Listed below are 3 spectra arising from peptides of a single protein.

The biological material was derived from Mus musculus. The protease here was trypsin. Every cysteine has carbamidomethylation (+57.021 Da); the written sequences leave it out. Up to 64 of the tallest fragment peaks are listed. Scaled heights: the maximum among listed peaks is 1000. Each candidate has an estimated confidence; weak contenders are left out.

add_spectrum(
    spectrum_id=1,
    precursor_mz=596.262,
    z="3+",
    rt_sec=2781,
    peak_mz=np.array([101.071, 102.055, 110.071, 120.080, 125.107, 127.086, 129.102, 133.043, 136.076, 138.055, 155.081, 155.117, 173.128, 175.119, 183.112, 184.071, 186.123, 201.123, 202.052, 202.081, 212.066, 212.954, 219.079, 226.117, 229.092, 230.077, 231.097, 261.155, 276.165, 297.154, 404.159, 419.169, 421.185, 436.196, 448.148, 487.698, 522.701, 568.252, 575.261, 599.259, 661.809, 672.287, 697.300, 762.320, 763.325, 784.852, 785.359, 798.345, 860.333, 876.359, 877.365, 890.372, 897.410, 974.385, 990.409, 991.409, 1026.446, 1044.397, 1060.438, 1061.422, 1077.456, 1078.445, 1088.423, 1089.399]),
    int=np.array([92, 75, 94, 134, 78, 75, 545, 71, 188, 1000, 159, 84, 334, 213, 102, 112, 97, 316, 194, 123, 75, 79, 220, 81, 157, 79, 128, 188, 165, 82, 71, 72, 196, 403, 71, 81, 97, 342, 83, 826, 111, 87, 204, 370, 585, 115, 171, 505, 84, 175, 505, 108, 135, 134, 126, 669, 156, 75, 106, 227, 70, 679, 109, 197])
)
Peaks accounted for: 261.155 (y2), 421.185 (y3), 568.252 (y4), 697.300 (y5), 798.345 (y6), 897.410 (y7), 1026.446 (y8), 784.852 (y13(2+)), 219.079 (b2), 448.148 (b4), 890.372 (b8), 129.102 (y1-H2O), 404.159 (y3-NH3), 661.809 (y11-NH3(2+)), 155.081 (b2-CH4SO), 101.071 (Imm-Q), 102.055 (Imm-E), 120.080 (Imm-F), 133.043 (Imm-C(cam)), 785.359 (y13(2+) 13C)
Sequence: AM(ox)NDQGKEVTEFCNK
Probability correct: 99%

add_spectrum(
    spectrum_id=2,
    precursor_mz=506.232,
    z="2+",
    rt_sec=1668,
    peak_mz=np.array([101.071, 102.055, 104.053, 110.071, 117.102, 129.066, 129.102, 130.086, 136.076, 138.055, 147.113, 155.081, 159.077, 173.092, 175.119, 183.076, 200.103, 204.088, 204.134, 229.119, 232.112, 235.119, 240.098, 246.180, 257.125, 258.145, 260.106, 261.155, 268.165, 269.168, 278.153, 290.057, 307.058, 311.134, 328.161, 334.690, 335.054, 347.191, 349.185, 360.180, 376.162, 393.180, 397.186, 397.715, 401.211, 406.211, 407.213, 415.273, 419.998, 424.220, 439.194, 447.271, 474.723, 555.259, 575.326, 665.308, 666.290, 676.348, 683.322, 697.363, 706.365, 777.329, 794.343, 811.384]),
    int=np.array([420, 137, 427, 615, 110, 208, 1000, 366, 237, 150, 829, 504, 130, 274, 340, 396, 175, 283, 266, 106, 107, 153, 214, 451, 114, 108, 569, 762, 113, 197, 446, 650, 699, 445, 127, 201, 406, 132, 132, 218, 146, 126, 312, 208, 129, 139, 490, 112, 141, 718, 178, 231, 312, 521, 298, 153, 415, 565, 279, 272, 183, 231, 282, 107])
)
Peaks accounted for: 147.113 (y1), 204.134 (y2), 261.155 (y3), 424.220 (y4), 555.259 (y5), 683.322 (y6), 811.384 (y7), 129.102 (y1-H2O), 130.086 (y1-NH3), 406.211 (y4-H2O), 666.290 (y6-NH3), 794.343 (y7-NH3), 183.076 (b2-H2O), 311.134 (b3-H2O), 439.194 (b4-H2O), 102.055 (a1), 173.092 (a2), 328.161 (int(AQQ)), 101.071 (Imm-Q), 104.053 (Imm-M), 136.076 (Imm-Y)
Sequence: EAQQMYGGK
Probability correct: 99%

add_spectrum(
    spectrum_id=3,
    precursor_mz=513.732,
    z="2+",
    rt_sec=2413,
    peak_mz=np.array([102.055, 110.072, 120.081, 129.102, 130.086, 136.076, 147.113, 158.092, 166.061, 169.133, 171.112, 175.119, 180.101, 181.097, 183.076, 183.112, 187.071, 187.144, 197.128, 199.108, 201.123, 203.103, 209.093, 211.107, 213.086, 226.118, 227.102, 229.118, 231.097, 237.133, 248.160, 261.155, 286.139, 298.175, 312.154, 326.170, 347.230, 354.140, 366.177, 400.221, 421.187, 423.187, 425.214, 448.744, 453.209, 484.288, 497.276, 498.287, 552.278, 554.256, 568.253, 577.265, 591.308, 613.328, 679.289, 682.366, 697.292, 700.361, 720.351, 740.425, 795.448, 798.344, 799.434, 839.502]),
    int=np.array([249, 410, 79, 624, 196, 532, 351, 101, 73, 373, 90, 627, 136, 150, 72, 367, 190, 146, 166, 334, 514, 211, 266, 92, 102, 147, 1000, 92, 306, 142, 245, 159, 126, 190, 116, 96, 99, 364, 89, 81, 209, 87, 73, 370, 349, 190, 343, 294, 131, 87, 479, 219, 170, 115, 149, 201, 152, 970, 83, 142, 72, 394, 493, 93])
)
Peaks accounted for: 147.113 (y1), 261.155 (y2), 421.187 (y3), 568.253 (y4), 697.292 (y5), 798.344 (y6), 229.118 (b2), 129.102 (y1-H2O), 130.086 (y1-NH3), 679.289 (y5-H2O), 211.107 (b2-H2O), 312.154 (b3-H2O), 102.055 (a1), 201.123 (a2), 120.081 (Imm-F)
Sequence: EVTEFCNK
Probability correct: 99%

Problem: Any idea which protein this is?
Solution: Prostaglandin E synthase 2 (Ptges2, Q8BWM0).

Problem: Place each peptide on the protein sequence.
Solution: AMNDQGKEVTEFCNK (193-207), EVTEFCNK (200-207), EAQQMYGGK (216-224).

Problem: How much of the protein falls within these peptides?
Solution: Of the 384 residues in the protein, the peptides cover 24, or 6%.